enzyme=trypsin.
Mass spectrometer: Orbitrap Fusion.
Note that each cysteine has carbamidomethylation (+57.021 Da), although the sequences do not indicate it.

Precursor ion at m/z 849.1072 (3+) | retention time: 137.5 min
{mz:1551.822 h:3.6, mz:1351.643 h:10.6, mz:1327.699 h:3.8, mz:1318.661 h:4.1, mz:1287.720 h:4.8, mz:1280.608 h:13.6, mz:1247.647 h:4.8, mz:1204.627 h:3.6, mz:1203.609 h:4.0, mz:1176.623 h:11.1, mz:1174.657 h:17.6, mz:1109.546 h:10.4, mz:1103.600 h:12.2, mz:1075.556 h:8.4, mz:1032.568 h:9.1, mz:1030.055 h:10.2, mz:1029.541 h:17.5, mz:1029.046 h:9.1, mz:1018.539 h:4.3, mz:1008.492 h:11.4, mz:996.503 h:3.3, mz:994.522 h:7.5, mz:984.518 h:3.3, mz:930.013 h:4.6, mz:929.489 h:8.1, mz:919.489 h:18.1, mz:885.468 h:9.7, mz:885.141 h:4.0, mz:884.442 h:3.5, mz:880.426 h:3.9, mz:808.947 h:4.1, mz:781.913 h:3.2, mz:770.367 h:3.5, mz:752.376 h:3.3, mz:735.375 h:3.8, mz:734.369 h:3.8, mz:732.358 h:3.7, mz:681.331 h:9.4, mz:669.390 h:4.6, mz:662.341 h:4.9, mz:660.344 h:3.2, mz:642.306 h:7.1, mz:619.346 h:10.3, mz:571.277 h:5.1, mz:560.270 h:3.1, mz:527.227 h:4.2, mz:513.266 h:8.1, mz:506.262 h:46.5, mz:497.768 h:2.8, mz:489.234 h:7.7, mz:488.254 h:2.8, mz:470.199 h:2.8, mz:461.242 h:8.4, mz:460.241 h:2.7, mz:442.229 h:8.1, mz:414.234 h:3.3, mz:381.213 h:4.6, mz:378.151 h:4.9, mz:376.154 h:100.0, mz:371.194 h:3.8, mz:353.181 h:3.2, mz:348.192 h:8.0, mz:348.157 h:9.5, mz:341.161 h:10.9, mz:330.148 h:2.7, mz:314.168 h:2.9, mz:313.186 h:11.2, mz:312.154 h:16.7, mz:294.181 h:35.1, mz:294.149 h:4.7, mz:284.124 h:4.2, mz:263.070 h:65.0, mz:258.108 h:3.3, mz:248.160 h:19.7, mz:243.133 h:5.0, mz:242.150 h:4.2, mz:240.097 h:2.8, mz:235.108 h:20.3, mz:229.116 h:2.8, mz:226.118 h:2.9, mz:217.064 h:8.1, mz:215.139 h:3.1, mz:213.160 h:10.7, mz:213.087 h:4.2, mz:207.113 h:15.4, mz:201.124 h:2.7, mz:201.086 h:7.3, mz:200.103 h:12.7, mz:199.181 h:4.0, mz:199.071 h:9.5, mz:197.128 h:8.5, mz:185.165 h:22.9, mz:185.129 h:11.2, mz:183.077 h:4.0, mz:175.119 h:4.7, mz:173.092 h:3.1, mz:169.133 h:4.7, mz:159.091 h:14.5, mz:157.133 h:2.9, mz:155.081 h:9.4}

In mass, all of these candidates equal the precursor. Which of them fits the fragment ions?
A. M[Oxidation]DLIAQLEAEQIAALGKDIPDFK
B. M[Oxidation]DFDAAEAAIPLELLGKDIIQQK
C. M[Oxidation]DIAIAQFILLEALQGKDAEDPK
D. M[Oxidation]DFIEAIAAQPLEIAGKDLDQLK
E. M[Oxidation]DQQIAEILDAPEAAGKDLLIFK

M[Oxidation]DLIAQLEAEQIAALGKDIPDFK, labeled A. Series b and y, matched ions: 16 for A, 1 for B, 4 for C, 1 for D and 2 for E.

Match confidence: near certain, 99%
Fragment assignments:
- 294.181: y2+
- 506.262: y4+
- 619.346: y5+
- 734.369: y6+
- 919.489: y8+
- 460.241: y8++
- 1032.568: y9+
- 1103.600: y10+
- 1174.657: y11+
- 1287.720: y12+
- 929.489: y17++
- 1029.046: y19++
- 263.070: b2+
- 376.154: b3+
- 489.234: b4+
- 560.270: b5+
- 488.254: y4-H2O+
- 984.518: y18-H2O++
- 199.071: b2-CH4SO+
- 312.154: b3-CH4SO+
- 348.157: a3+
- 461.242: a4+
- 242.150: internal ALG
- 313.186: internal IAQ
- 314.168: internal LEA
- 353.181: internal QLE-H2O
- 371.194: internal QLE
- 414.234: internal LGKD
- 442.229: internal AQLE
- 1029.541: y19++ isotope